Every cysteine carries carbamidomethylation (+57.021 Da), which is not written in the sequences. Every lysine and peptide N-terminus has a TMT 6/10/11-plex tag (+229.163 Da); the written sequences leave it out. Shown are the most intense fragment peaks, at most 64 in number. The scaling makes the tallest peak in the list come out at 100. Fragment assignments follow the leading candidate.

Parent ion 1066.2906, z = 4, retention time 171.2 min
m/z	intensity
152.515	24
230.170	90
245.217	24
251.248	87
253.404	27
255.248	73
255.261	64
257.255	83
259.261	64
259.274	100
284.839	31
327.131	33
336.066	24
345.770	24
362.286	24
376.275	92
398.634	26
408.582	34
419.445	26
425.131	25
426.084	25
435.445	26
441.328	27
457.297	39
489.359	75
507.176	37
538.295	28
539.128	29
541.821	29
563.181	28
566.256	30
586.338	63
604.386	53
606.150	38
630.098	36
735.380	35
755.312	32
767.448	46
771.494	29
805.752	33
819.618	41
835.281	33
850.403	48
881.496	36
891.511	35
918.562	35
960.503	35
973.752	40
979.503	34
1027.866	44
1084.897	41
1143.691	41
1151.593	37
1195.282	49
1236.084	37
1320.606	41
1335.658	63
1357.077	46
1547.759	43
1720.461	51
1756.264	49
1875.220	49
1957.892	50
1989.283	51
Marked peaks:
230.170: cleaved tag
376.275: y1
457.297: b2
489.359: y2
604.386: y3
735.380: b4
767.448: y4
881.496: y5
Best candidate: NLYDDTKPINTELTVDPNDGSLDFNMNYDIK
Confidence: 90%
Also possible: none in contention
Elemental formula: C179[13C]12H296N41[15N]3O63S
Monoisotopic mass: 4261.1345 Da
Error: -0.3 ppm
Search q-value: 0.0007
Measured neutral mass: 4261.133 Da
Residues the ladder does not order: N1-L2, Y3-D4, D5-M26

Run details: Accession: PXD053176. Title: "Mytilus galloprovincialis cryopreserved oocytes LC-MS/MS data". Organism: Mytilus galloprovincialis. Experimental condition: material: oocytes; multiplexed conditions: seawater control, DMSO 1.5 M, ethylene glycol 1.5 M, each cryoprotectant with flash freezing or monitored slow freezing; fraction: 5. Proteolysis was carried out with trypsin. The measurements were made on LTQ Orbitrap Elite.